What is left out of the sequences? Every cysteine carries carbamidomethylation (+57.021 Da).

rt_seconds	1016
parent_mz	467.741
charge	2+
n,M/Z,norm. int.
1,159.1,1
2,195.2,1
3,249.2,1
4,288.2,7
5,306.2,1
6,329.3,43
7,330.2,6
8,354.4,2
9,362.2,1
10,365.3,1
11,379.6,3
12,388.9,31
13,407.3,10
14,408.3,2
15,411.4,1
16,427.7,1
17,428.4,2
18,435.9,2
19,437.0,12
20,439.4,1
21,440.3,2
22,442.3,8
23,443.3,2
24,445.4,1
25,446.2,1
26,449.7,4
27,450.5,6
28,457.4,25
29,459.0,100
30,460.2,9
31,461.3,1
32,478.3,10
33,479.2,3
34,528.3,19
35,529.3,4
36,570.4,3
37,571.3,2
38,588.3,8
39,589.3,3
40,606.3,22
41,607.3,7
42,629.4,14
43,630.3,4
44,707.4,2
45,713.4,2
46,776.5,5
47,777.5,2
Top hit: GTFTAQPGR, 0.99
Mods: none
Calculated mass: 933.4668 Da
Bonds covered: 5 of 8
Annotated peaks: 288.2 b3-H2O, 329.3 y3, 388.9 y7(2+), 407.3 b4, 408.3 b4 M+1, 457.4 y4, 459.0 precursor-H2O(2+), 460.2 b5-H2O, 461.3 b5-H2O M+1, 478.3 b5, 479.2 b5 M+1, 528.3 y5, 529.3 y5 M+1, 588.3 b6-H2O, 606.3 b6, 607.3 b6 M+1, 629.4 y6, 630.3 y6 M+1, 776.5 y7, 777.5 y7 M+1

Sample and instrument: Sample conditions: run type: standard; material: synthetic tryptic peptide pool. MS instrument: Orbitrap Fusion ETD | fragmentation: CID. Expect fragment mass errors of up to 0.5 m/z. No biological sample was used; the peptides were synthesised.